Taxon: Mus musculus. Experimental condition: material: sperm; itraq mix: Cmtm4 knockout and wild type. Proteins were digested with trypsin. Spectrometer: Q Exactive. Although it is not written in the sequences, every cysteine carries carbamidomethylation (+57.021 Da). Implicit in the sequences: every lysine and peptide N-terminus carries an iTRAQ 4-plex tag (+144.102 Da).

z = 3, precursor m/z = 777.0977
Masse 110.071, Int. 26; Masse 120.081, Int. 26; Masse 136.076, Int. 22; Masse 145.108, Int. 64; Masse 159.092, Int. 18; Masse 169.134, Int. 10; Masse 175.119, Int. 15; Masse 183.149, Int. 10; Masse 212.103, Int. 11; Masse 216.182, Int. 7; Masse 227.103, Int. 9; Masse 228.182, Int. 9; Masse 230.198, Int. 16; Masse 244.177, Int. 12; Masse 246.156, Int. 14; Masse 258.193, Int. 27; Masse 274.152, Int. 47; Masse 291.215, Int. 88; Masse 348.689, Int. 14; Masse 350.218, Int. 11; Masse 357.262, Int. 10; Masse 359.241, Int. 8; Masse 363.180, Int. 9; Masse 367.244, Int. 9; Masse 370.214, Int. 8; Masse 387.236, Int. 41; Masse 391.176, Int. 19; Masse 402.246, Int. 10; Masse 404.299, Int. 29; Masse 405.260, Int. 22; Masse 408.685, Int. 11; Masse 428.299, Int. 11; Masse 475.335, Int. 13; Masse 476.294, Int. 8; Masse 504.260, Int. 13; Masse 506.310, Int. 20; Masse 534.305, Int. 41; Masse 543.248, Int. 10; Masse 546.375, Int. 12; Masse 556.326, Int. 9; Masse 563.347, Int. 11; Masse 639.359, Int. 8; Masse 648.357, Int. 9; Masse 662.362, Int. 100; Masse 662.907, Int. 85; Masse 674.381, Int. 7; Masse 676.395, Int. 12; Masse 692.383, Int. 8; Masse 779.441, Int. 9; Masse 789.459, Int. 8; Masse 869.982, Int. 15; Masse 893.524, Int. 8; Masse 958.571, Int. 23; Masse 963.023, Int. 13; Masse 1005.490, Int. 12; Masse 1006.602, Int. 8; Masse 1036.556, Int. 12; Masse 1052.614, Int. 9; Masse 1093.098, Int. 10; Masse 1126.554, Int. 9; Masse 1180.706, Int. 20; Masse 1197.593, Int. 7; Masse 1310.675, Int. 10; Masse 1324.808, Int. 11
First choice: LFWGNQDPIRPVSEAALK (prob. 0.99)
Modifications: only the fixed ones
Mass error: -5.2 ppm
Matched intensity: 45%
Bonds covered: 10 of 17
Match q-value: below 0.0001
Source protein: Sperm microtubule associated protein 2-like (Spmap2l, Q9DA15)
Residues: 198-215
Taxon: Mus musculus
Stretches of unproven order: N5-D7, P8-R10, P11-E14
Labelled peaks:
Masse 110.071, Int. 26 (n/a); Masse 120.081, Int. 26 (imm F); Masse 136.076, Int. 22 (n/a); Masse 145.108, Int. 64 (intact tag); Masse 159.092, Int. 18 (imm W); Masse 169.134, Int. 10 (n/a); Masse 175.119, Int. 15 (n/a); Masse 183.149, Int. 10 (n/a); Masse 212.103, Int. 11 (n/a); Masse 216.182, Int. 7 (n/a); Masse 227.103, Int. 9 (n/a); Masse 228.182, Int. 9 (n/a); Masse 230.198, Int. 16 (a1); Masse 244.177, Int. 12 (n/a); Masse 246.156, Int. 14 (n/a); Masse 258.193, Int. 27 (b1); Masse 274.152, Int. 47 (n/a); Masse 291.215, Int. 88 (y1); Masse 348.689, Int. 14 (n/a); Masse 350.218, Int. 11 (n/a); Masse 357.262, Int. 10 (n/a); Masse 359.241, Int. 8 (n/a); Masse 363.180, Int. 9 (n/a); Masse 367.244, Int. 9 (internal-PIR); Masse 370.214, Int. 8 (n/a); Masse 387.236, Int. 41 (n/a); Masse 391.176, Int. 19 (internal-FWG); Masse 402.246, Int. 10 (n/a); Masse 404.299, Int. 29 (y2); Masse 405.260, Int. 22 (b2); Masse 408.685, Int. 11 (n/a); Masse 428.299, Int. 11 (n/a); Masse 475.335, Int. 13 (y3); Masse 476.294, Int. 8 (n/a); Masse 504.260, Int. 13 (n/a); Masse 506.310, Int. 20 (n/a); Masse 534.305, Int. 41 (n/a); Masse 543.248, Int. 10 (n/a); Masse 546.375, Int. 12 (y4); Masse 556.326, Int. 9 (n/a); Masse 563.347, Int. 11 (a3); Masse 639.359, Int. 8 (n/a); Masse 648.357, Int. 9 (b4); Masse 662.362, Int. 100 (n/a); Masse 662.907, Int. 85 (y11(2+)); Masse 674.381, Int. 7 (n/a); Masse 676.395, Int. 12 (n/a); Masse 692.383, Int. 8 (n/a); Masse 779.441, Int. 9 (n/a); Masse 789.459, Int. 8 (n/a); Masse 869.982, Int. 15 (y15(2+)); Masse 893.524, Int. 8 (n/a); Masse 958.571, Int. 23 (y8); Masse 963.023, Int. 13 (y16(2+)); Masse 1005.490, Int. 12 (b7); Masse 1006.602, Int. 8 (n/a); Masse 1036.556, Int. 12 (y17(2+)); Masse 1052.614, Int. 9 (n/a); Masse 1093.098, Int. 10 (n/a); Masse 1126.554, Int. 9 (n/a); Masse 1180.706, Int. 20 (n/a); Masse 1197.593, Int. 7 (n/a); Masse 1310.675, Int. 10 (n/a); Masse 1324.808, Int. 11 (y11)